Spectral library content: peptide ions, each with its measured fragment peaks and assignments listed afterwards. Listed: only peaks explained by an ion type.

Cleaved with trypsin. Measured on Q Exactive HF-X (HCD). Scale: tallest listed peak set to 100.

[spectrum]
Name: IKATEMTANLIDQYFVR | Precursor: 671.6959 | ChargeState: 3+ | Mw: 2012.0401
(102.057,11) imm E
(104.055,10) imm M
(120.083,19) imm F
(175.121,17) y1
(274.191,7) y2
(299.176,29) ANL internal
(421.261,16) y3
(480.749,7) b9++
(584.328,22) y4
(695.359,7) y5-NH3
(712.387,31) y5
(827.415,100) y6
(846.449,9) b8
(940.503,40) y7
(960.495,30) b9
(1073.582,17) b10
Match confidence: 98%

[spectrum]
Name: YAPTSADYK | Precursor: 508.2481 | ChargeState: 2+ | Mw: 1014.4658
(129.104,29) y1-H2O
(130.088,13) y1-NH3
(136.078,100) imm Y
(147.115,29) y1
(171.115,17) PT-CO internal
(181.099,3) PT-H2O internal
(199.111,17) PT internal
(207.116,98) a2
(235.111,28) b2
(274.107,4) SAD internal
(292.170,5) y2-H2O
(310.180,74) y2
(357.179,4) APTS internal
(375.155,5) TSAD internal
(382.188,4) y7-H2O++
(391.195,89) y7++
(425.208,7) y3
(472.210,55) PTSAD internal
(496.246,6) y4
(583.281,33) y5
(635.275,5) PTSADY internal
(666.318,3) y6-H2O
(684.329,40) y6
(763.370,7) y7-H2O
(781.383,84) y7
(852.417,7) y8
Match confidence: 99%

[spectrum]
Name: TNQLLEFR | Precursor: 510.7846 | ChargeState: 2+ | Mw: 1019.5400
(101.073,20) imm Q
(120.083,11) imm F
(175.122,18) y1
(188.106,7) a2
(198.090,6) b2-H2O
(199.074,17) b2-NH3
(216.101,41) b2
(243.112,10) NQ internal
(305.165,6) y2-NH3
(322.191,61) y2
(326.150,5) b3-H2O
(327.133,17) b3-NH3
(344.161,26) b3
(394.232,15) y6-H2O++
(433.226,5) y3-H2O
(440.220,6) b4-NH3
(451.236,49) y3
(457.248,7) b4
(564.322,100) y4
(677.408,71) y5
(787.458,6) y6-H2O
(788.441,15) y6-NH3
(805.468,58) y6
(919.514,5) y7
Match confidence: 99%

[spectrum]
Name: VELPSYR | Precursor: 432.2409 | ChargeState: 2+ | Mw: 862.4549
(102.057,7) imm E
(136.078,47) imm Y
(175.121,34) y1
(201.126,66) a2
(229.121,88) b2
(261.640,19) y4++
(425.219,6) y3
(505.249,8) y4-NH3
(522.274,100) y4
(617.348,6) y5-H2O
(635.361,57) y5
(764.404,20) y6
Match confidence: 99%

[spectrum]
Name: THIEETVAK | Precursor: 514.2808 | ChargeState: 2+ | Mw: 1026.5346
(110.073,14) imm H
(129.104,100) y1-H2O
(130.088,21) y1-NH3
(147.115,39) y1
(211.123,10) a2
(218.153,20) y2
(239.117,80) b2
(352.202,16) b3
(463.757,27) y8++
(505.275,13) p-H2O++
(676.358,20) y6
(789.446,57) y7
Match confidence: 99%

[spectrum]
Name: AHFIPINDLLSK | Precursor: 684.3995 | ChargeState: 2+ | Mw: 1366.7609
(110.073,7) imm H
(120.083,8) imm F
(129.104,23) y1-H2O
(130.088,5) y1-NH3
(147.115,15) y1
(181.111,15) a2
(209.106,97) b2
(234.148,11) y2
(325.191,21) PIN internal
(338.165,5) b3-H2O
(343.164,5) IND internal
(347.234,5) y3
(356.176,100) b3
(438.277,38) IPIN internal
(460.319,7) y4
(469.262,19) b4
(553.305,10) PINDL internal
(557.338,19) y5-H2O
(666.393,8) PINDLL internal
(689.389,4) y6
(899.531,55) y8
(1012.615,13) y9
(1159.689,18) y10
Match confidence: 99%